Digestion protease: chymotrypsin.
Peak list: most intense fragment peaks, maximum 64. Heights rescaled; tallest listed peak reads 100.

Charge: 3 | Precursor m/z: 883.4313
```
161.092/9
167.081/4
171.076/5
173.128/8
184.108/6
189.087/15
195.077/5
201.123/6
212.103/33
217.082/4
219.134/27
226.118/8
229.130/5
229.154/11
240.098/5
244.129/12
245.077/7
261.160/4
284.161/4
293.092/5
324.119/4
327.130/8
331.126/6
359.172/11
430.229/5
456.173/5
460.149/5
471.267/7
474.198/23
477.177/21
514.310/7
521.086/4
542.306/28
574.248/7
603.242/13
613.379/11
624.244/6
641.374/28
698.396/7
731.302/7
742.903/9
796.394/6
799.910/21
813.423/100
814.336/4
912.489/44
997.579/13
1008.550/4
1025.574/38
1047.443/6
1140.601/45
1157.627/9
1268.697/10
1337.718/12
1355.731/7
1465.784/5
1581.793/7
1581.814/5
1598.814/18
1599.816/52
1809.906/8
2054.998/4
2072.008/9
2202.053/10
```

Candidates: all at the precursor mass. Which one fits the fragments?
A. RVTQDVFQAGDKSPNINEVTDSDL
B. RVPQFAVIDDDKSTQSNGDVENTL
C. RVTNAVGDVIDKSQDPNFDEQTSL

Option C: RVTNAVGDVIDKSQDPNFDEQTSL. Ion matches (b and y): 0 for A, 0 for B and 15 for C.

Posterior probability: 99%
Explained peaks:
- 161.092: int. TS-CO
- 171.076: int. TS-H2O
- 184.108: int. PN-CO
- 189.087: int. TS
- 201.123: y2-H2O
- 212.103: int. PN
- 217.082: int. DE-CO
- 219.134: y2
- 244.129: int. DK
- 245.077: int. DE
- 327.130: int. DPN
- 331.126: int. SQD
- 359.172: int. PNF
- 430.229: y4-H2O
- 471.267: b4
- 474.198: int. DPNF
- 514.310: a5
- 542.306: b5
- 603.242: int. PNFDE
- 613.379: a6
- 641.374: b6
- 698.396: b7
- 731.302: int. PNFDEQ
- 796.394: b8-NH3
- 799.910: b15²⁺
- 813.423: b8
- 912.489: b9
- 997.579: a10
- 1008.550: b10-NH3
- 1025.574: b10
- 1140.601: b11
- 1268.697: b12
- 1337.718: b13-H2O
- 1355.731: b13
- 1465.784: b14-H2O
- 1581.793: b15-NH3
- 1598.814: b15
- 1809.906: b17
- 2072.008: b19